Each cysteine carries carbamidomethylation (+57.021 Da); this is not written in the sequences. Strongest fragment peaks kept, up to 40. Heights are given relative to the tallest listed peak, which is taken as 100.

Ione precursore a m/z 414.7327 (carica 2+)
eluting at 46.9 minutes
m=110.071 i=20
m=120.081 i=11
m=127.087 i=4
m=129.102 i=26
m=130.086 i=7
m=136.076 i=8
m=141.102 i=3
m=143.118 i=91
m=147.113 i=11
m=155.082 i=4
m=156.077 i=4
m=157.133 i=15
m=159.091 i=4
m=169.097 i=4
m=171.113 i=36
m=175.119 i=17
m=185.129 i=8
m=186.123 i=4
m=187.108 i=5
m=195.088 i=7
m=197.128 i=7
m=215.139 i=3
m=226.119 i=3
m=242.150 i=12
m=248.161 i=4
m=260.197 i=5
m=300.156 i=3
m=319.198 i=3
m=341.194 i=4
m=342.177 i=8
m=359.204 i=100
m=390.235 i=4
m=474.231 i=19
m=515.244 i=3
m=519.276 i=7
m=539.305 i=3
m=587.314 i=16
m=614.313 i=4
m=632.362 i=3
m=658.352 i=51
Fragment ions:
y1: 175.12
y3: 359.20
y4: 474.23
y5: 587.31
y6: 658.35
b2: 171.11
b3: 242.15
y3-H2O: 341.19
y3-NH3: 342.18
a2: 143.12
int IA-CO: 157.13
int IA: 185.13
int ALD: 300.16
Best hit: GIALDPSR (prob. 0.98)
Modifications: none
Molecular formula: C35H61N11O12
Monoisotopic mass: 827.4501 Da
Precursor mass error: +0.9 ppm
Bond coverage: 5 of 7
Measured neutral mass: 827.451 Da

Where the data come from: Proteolysis was carried out with trypsin. Fragmentation was carried out by HCD, with Orbitrap Exploris 480 as the instrument.